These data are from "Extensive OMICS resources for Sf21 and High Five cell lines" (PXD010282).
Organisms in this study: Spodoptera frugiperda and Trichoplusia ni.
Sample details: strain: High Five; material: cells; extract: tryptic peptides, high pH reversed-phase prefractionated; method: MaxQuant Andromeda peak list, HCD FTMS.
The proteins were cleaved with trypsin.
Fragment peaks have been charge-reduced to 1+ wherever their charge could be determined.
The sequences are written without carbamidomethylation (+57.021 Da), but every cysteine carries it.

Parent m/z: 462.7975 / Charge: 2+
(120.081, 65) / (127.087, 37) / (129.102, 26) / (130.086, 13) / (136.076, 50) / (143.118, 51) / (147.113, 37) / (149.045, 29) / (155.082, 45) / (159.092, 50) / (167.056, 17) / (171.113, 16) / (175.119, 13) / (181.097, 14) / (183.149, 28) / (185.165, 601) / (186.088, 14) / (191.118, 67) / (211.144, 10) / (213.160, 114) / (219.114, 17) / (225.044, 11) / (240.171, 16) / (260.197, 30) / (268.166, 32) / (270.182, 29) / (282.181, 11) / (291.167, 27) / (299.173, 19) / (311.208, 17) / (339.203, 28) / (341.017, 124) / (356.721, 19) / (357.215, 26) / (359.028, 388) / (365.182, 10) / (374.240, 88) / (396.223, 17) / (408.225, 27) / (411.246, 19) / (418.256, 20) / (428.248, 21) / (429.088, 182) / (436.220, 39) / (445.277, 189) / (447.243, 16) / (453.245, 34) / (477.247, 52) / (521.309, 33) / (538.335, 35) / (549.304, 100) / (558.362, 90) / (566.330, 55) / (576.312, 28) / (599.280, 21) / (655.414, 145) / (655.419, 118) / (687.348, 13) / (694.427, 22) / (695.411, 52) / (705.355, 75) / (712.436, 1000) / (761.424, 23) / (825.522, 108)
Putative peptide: VIGPIANLK [0.99]
Formula: C43H77N11O11; Monoisotopic mass: 923.5804 Da; Matched intensity: 61%; Observed mass: 923.580 Da; Stretches of unproven order: none
Annotation: y1 +K (147.11); y2 +L (260.20); y3 +N (374.24); y4 +A (445.28); y5 +I (558.36); y6 +P (655.41); y7 +G (712.44); y7++ (356.72); y8 +I (825.52); b2 +VI (213.16); b3 +G (270.18); y1-H2O (129.10); y1-NH3 (130.09); y3-NH3 (357.22); y4-NH3 (428.25); y7-NH3 (695.41); a2 (185.17); internal-GP-CO (127.09); internal-IG-CO (143.12); internal-GP (155.08); internal-IG (171.11); internal-PI-CO (183.15); internal-AN (186.09); internal-PI (211.14); internal-IGP (268.17); internal-PIA (282.18); internal-IAN (299.17); internal-GPIA (339.20); internal-PIAN (396.22)